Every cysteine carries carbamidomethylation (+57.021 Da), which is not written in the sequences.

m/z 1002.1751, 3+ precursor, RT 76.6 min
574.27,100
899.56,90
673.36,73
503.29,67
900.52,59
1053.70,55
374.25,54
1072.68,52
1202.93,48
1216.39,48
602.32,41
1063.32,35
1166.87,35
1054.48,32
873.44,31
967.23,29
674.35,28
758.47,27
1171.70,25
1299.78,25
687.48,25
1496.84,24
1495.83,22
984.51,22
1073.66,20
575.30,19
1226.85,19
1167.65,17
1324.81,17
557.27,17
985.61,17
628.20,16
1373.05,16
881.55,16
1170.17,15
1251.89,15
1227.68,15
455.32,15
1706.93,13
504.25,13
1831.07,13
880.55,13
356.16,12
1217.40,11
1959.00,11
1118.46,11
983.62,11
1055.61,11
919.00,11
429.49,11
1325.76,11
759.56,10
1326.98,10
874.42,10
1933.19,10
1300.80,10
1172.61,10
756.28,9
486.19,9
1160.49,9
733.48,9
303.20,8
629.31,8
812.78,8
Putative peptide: AGVQVFAPEPGN[+0.9840]GVGNPIQVAQDAIAEAQR 0.65; alternatively AGVQVFAPEPGNGVGN[+0.9840]PIQVAQDAIAEAQR 0.05
Localization is not certain.
Observed mass: 3003.503 Da
Peak assignments for the first candidate: y2 = 303.20; y3 = 374.25; y4 = 503.29; y5 = 574.27; y6 = 687.48; y7 = 758.47; y8 = 873.44; y10 = 1072.68; y11 = 1171.70; y12 = 1299.78; y15^2 = 812.78; y18^2 = 919.00; y22^2 = 1118.46; y23^2 = 1166.87; b4 = 356.16; b5 = 455.32; b6 = 602.32; b7 = 673.36; b9 = 899.56; b14 = 1324.81; b16 = 1495.83; b20 = 1933.19; b20^2 = 967.23; b25^2 = 1216.39; b26^2 = 1251.89; y5-17 = 557.27; y9-18 = 983.62; y9-17 = 984.51; b9-18 or y17-18^2 = 881.55; y21^2 or b11 = 1053.70; y4 isotope = 504.25; y5 isotope = 575.30; b7 isotope = 674.35; y7 isotope = 759.56; y8 isotope = 874.42; b9 isotope = 900.52; y9-17 isotope = 985.61; y10 isotope = 1073.66; y11 isotope = 1172.61; y12 isotope = 1300.80; b14 isotope = 1325.76; b16 isotope = 1496.84

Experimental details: Sample organism: Cutibacterium granulosum DSM 20700. Protein digestion was performed with trypsin. Data were collected with CID fragmentation on Orbitrap Fusion Lumos. The fragment scans are low resolution (about ±0.5 m/z).